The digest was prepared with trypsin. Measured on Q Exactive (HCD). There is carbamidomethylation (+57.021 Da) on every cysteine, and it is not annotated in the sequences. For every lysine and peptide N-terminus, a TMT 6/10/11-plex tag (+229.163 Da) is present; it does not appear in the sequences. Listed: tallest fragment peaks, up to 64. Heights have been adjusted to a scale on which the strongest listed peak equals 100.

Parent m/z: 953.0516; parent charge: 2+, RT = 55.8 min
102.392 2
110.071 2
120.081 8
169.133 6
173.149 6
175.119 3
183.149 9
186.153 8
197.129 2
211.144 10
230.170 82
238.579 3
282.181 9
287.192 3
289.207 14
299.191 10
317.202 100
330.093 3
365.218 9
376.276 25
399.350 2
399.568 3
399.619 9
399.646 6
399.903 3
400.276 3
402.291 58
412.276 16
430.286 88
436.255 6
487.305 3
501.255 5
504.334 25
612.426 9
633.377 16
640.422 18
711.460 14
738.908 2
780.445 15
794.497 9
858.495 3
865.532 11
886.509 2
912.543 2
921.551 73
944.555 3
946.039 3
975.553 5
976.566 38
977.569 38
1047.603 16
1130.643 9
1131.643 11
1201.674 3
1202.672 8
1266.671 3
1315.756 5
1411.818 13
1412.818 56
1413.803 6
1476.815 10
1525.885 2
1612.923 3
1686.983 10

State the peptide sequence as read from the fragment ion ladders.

Precursor m/z = 953.0516, charge = 2+, neutral mass = 1904.089 Da.

y ions in order from the C-terminus, measured from water plus a proton (19.018):
y1 376.276: +357.258 = K(+229.16)
y2 504.334: +128.058 = Q
y3 633.377: +129.043 = E
y4 780.445: +147.068 = F
y6 976.566: +196.121 = perhaps P + V (order unknown)
y7 1047.603: +71.037 = A
Gap between the last y ion and the whole peptide (MH+): 857.49 = an unresolved gap

b ladder, read from the N-terminal end, beginning with a proton (1.007):
b1 317.202: +316.195 = S with the terminal +229.16
b2 430.286: +113.084 = L/I
b4 640.422: +210.136 = perhaps L/I + P (order unknown)
b5 711.460: +71.038 = A
b6 858.495: +147.035 = M(+15.99)

These steps get as far as SL(210.136 Da)AM[Oxidation]A(196.121 Da)FEQK, leaving the gaps open. Mass does not tell L from I, so L stands for either.

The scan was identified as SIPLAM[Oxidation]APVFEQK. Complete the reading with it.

210.136 Da is PL, whose residues add up to 210.137.
196.121 Da is PV, whose residues add up to 196.121.
The whole peptide comes to 1904.085 Da, against 1904.089 measured.

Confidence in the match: 99%
Ions assigned: 120.081 immonium F, 169.133 PV-CO internal, 183.149 IP-CO internal, 197.129 PV internal, 211.144 IP internal, 230.170 cleaved tag, 282.181 PLA internal, 289.207 a1, 317.202 b1, 376.276 y1, 402.291 a2, 412.276 b2-H2O, 430.286 b2, 487.305 y2-NH3, 504.334 y2, 612.426 a4, 633.377 y3, 640.422 b4, 711.460 b5, 780.445 y4, 794.497 b6-CH4SO, 858.495 b6, 865.532 b7-CH4SO, 976.566 y6, 977.569 y6 isotope, 1047.603 y7, 1130.643 y8-CH4SO, 1131.643 y8-CH4SO isotope, 1201.674 y9-CH4SO, 1411.818 y11-CH4SO